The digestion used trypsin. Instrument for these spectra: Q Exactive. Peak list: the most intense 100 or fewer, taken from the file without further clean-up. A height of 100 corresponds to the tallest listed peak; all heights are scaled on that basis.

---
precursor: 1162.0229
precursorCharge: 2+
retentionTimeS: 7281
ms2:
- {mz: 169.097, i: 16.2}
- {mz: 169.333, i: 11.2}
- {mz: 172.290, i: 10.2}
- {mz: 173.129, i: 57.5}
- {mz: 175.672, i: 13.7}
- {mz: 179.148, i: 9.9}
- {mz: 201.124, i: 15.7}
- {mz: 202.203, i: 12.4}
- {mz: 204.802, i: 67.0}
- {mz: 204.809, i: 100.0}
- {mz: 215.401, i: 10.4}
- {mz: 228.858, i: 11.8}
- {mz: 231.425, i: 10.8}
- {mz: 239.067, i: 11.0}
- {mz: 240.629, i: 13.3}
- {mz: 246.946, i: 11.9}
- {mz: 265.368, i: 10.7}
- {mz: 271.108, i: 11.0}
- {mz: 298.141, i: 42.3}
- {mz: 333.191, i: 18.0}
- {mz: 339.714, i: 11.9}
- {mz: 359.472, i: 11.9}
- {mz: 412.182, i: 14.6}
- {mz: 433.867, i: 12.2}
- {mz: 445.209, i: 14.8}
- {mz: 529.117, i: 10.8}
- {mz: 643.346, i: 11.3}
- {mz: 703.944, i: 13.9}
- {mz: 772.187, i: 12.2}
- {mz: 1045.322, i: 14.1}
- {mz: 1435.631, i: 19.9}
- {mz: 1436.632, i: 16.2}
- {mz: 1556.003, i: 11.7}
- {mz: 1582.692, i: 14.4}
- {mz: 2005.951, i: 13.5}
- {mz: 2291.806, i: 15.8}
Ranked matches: {"SIENPAEFWGDYASEFFWK": 0.60}
Observed mass: 2322.031 Da
Marked peaks:
a2	173.129
b2	201.124
y2	333.191
y11	1435.631
y11 isotope	1436.632
y12	1582.692